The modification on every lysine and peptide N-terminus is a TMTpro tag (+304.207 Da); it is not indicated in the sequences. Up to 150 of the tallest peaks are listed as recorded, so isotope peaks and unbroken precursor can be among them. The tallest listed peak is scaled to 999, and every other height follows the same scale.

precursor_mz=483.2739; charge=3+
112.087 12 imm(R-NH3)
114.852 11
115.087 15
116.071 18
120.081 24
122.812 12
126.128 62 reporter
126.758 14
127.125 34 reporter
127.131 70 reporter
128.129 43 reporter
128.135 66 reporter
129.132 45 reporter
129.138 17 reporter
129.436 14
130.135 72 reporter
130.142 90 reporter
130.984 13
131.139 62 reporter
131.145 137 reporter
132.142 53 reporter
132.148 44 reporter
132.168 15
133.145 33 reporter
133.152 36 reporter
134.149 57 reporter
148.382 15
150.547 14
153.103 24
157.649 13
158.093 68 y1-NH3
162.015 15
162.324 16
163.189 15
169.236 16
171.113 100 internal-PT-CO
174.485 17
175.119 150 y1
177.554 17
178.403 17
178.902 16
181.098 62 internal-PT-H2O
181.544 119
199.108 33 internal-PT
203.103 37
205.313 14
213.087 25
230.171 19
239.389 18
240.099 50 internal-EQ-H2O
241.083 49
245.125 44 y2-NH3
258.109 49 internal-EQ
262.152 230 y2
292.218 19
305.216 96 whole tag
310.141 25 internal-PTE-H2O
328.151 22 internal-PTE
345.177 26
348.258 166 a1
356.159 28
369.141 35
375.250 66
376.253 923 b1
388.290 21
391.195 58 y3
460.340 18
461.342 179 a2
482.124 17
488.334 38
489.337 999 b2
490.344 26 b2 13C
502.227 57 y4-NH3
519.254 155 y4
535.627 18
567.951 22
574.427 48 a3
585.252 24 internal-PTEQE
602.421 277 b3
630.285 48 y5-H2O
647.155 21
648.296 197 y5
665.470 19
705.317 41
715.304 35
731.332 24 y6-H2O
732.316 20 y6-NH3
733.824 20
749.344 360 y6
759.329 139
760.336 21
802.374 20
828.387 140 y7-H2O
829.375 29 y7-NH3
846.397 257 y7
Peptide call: ALLPTEQESR
Confidence: 0.99
Precursor error: -0.3 ppm | Matched intensity: 83% | Cleavages seen: 9 of 9 | Protein: PHD finger protein 24 (Phf24, Q80TL4) | Location: 360-369

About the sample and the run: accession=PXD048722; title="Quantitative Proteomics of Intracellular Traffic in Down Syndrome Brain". The biological source of the sample is Mus musculus. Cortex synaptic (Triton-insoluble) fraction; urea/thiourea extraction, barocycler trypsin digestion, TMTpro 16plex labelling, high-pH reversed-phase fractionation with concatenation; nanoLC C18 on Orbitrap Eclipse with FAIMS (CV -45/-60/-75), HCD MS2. Recorded for this sample: strain: Ts65Dn x B6C3F1 offspring; material: cerebral cortex synaptic fraction; extract: Triton-insoluble synaptic fraction. The peptides result from digestion with trypsin.